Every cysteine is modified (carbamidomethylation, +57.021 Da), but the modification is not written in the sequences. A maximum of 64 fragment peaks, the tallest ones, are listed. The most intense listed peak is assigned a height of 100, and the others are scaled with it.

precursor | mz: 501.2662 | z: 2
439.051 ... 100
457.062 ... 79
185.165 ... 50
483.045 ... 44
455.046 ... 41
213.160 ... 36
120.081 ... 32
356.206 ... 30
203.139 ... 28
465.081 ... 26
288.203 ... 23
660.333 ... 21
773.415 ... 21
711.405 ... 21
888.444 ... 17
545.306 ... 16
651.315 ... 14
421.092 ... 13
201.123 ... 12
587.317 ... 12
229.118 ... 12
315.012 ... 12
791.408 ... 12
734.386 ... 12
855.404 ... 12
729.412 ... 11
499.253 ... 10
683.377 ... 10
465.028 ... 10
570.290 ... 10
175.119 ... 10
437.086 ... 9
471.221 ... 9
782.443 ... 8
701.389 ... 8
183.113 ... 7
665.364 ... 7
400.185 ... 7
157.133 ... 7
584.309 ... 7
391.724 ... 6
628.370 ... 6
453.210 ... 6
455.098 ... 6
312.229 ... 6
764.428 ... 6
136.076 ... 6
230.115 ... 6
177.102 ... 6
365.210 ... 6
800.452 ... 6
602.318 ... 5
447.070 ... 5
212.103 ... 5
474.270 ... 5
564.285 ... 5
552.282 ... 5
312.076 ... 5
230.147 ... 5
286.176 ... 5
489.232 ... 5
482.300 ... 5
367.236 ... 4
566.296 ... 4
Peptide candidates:
  LDLDAADLR	highly likely, 90%
Mods: none; Theoretical neutral mass: 1000.5189 Da; Precursor mass error: -1.1 ppm; Backbone bonds with an ion: 7 of 8; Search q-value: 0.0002; Protein match: HTH-type transcriptional regulator Rv0792c (Rv0792c, O86331); Position in protein: 6-14; Order not shown by the fragments: A6-D7
Assigned peaks: y1 = 175.12; a2 = 201.12; b2 = 229.12; y2 = 288.20; y4 = 474.27; y5 = 545.31; y6 = 660.33; y7 = 773.42; y8 = 888.44

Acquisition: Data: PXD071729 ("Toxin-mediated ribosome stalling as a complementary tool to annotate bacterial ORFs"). The sample analysed here came from Mycobacterium tuberculosis H37Rv. Enzymatic digestion was performed using trypsin. For these measurements the instrument was Orbitrap Eclipse.